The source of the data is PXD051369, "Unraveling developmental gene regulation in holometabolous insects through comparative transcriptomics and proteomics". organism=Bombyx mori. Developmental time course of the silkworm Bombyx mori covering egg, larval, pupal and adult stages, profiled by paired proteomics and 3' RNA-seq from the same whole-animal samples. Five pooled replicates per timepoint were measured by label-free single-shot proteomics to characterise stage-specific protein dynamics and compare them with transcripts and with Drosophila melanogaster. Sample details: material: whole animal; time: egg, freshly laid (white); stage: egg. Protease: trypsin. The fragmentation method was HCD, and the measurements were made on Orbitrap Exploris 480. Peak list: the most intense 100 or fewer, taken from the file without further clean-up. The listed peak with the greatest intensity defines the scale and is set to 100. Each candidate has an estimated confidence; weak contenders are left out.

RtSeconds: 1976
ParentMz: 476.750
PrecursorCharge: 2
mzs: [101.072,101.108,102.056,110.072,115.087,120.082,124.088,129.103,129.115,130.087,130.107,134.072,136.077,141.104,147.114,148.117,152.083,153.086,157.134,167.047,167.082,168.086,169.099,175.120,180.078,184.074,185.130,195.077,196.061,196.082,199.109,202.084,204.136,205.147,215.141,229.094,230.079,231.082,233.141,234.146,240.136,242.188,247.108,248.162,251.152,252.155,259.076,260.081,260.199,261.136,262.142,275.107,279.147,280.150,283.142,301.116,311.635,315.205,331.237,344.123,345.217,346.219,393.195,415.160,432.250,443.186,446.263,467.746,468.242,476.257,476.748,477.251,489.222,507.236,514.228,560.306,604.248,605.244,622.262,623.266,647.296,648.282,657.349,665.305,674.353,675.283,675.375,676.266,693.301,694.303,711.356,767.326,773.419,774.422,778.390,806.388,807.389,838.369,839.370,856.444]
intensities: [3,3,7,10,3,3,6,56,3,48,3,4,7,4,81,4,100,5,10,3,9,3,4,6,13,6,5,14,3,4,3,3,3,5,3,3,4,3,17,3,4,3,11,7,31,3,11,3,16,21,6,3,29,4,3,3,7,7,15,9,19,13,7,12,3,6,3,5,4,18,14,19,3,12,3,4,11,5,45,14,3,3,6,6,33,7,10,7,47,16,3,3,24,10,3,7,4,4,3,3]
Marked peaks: 147.114 = y(1) | 260.199 = y(2) | 331.237 = y(3) | 446.263 = y(4) | 560.306 = y(5) | 674.353 = y(6) | 773.419 = y(7) | 180.078 = b(1) | 279.147 = b(2) | 393.195 = b(3) | 507.236 = b(4) | 622.262 = b(5) | 311.635 = b(5)^2 | 693.301 = b(6) | 806.388 = b(7) | 129.103 = y(1)-H2O | 130.087 = y(1)-NH3 | 242.188 = y(2)-H2O | 261.136 = b(2)-H2O | 489.222 = b(4)-H2O | 604.248 = b(5)-H2O | 675.283 = b(6)-H2O | 676.266 = b(6)-NH3 | 152.083 = a(1) | 251.152 = a(2) | 665.305 = a(6) | 778.390 = a(7) | 467.746 = p-H2O^2 | 476.748 = p^2 | 157.134 = internal AL-CO | 185.130 = internal AL | 202.084 = internal ND-CO | 229.094 = internal NN | 230.079 = internal ND | 301.116 = internal NDA | 344.123 = internal NND | 415.160 = internal NNDA | 101.108 = K immonium | 110.072 = H immonium | 130.107 = y(1)-H2O isotope | 148.117 = y(1) isotope | 153.086 = a(1) isotope | 252.155 = a(2) isotope | 262.142 = b(2)-H2O isotope | 280.150 = b(2) isotope | 623.266 = b(5) isotope | 694.303 = b(6) isotope | 774.422 = y(7) isotope | 807.389 = b(7) isotope
Candidates, best first:
#1 (ac)-HVNNDALK | 90%
Mods: acetylation on the N-terminus
Calculated monoisotopic mass: 951.4774 Da
Explained intensity: 72%
Bond coverage: 7 of 7
Measured neutral mass: 951.485 Da
Order not shown by the fragments: none